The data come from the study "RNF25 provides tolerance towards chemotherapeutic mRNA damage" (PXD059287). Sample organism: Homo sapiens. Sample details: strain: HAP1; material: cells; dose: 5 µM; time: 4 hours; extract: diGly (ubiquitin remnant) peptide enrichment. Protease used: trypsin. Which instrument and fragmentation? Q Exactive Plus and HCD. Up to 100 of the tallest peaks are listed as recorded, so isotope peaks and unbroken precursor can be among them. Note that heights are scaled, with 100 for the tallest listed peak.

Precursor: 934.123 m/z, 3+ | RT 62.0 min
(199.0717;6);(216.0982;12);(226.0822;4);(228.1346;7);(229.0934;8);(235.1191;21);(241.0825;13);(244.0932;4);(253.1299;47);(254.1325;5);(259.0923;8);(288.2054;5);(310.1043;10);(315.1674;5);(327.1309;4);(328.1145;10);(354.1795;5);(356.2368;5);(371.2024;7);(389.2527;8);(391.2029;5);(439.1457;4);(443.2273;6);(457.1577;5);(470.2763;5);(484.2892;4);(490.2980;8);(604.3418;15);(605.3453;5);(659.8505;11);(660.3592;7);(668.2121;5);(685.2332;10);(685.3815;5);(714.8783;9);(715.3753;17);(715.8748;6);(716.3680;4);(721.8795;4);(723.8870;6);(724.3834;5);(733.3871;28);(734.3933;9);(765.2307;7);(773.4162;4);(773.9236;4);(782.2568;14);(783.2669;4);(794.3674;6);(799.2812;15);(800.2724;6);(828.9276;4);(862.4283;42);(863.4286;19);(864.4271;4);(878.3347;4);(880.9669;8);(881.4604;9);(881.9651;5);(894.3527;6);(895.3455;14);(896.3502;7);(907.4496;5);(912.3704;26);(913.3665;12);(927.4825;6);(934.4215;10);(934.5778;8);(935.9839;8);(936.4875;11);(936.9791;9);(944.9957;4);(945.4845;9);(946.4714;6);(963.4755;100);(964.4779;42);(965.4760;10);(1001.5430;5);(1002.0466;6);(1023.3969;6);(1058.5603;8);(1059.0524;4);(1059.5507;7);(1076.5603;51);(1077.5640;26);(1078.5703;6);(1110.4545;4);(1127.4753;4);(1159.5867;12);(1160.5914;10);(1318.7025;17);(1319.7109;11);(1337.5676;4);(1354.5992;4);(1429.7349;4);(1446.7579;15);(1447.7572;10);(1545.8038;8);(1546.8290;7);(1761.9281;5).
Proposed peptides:
1. (pyro)-QSEENNNLQSQVQK(gg)LTEENTTLR (high)
Mods: cyclisation to pyroglutamate on the N-terminus and a diglycine remnant of ubiquitin on K14; Formula: C113H186N36O47; Theoretical neutral mass: 2799.3271 Da; From protein: Retrotransposon-derived protein PEG10 (PEG10, Q86TG7); Residues: 23-45; Organism: Homo sapiens
Peak identities: b2+ (199.07); int QS (216.10); int EN-H2O (226.08); int NL (228.13); int NN (229.09); int EE-H2O (241.08); int EN (244.09); int EE (259.09); y2+ (288.21); b3-H2O+ (310.10); int SQV (315.17); b3+ (328.11); int QK(gg) (371.20); y3+ (389.25); b4-H2O+ (439.15); int NLQS (443.23); b4+ (457.16); int VQK(gg) (470.28); int QK(gg)L (484.29); y4+ (490.30); y5+ (604.34); y5+ M+1 (605.35); y10++ (659.85); b6-NH3+ (668.21); b6+ (685.23); y11-H2O++ (714.88); y6-H2O+ (715.38); y11++ (723.89); y11++ M+1 (724.38); y6+ (733.39); y6+ M+1 (734.39); y12++ (773.42); y12++ M+1 (773.92); b7-NH3+ (782.26); b7-NH3+ M+1 (783.27); b7+ (799.28); y13-NH3++ (828.93); y7+ (862.43); y7+ M+1 (863.43); y7+ M+2 (864.43); y14++ (880.97); b8-H2O+ (894.35); b8-NH3+ (895.35); b8-NH3+ M+1 (896.35); b8+ (912.37); b8+ M+1 (913.37); y15-H2O++ (935.98); y15-NH3++ (936.49); y15++ (945.00); y8+ (963.48); y8+ M+1 (964.48); y8+ M+2 (965.48); y16++ (1001.54); y16++ M+1 (1002.05); b9-NH3+ (1023.40); y17++ (1058.56); y9-NH3+ (1059.55); y9+ (1076.56); y9+ M+1 (1077.56); y9+ M+2 (1078.57); b10-NH3+ (1110.45); b10+ (1127.48); y10+ (1318.70); y10+ M+1 (1319.71); b12-NH3+ (1337.57); b12+ (1354.60); y11-NH3+ (1429.73); y11+ (1446.76); y11+ M+1 (1447.76); y12+ (1545.80)